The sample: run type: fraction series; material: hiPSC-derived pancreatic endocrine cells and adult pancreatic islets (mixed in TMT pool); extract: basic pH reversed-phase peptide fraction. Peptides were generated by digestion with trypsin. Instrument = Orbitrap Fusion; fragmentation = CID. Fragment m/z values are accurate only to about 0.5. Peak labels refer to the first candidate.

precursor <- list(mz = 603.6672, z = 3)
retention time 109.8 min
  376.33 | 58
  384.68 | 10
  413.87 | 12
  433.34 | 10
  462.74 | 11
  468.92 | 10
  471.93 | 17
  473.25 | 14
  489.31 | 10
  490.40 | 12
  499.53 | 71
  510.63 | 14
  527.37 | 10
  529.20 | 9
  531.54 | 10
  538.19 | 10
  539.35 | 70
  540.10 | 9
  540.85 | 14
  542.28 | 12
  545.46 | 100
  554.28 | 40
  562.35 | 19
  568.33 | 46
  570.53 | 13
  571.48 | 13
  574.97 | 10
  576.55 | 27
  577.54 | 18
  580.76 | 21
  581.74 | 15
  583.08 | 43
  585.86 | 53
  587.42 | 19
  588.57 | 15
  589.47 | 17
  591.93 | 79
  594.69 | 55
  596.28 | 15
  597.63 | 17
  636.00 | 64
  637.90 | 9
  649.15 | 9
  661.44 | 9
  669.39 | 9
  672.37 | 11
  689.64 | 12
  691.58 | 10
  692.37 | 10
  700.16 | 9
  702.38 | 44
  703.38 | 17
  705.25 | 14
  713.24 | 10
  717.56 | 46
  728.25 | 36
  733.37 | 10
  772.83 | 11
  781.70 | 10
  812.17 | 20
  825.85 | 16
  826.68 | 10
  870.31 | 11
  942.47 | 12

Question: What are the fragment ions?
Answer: y1+ = 376.33; y2+ = 539.35; y3+ = 702.38; y5++ = 468.92; b8++ = 554.28; b9++ = 636.00; b10++ = 717.56; b8-H2O++ = 545.46; y3+ iso1 = 703.38

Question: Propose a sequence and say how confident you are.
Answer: (+229.16)-EQVSISSFYYK(+229.16) (98%)

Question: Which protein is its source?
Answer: GATOR2 complex protein WDR59 (WDR59, Q6PJI9), residues 610 to 620.

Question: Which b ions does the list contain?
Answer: b8, b9 and b10.

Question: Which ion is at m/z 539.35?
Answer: Identity of m/z 539.35: y2+ - the last 2 residues (YK), charge 1+.

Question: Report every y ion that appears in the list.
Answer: y1, y2, y3 and y5.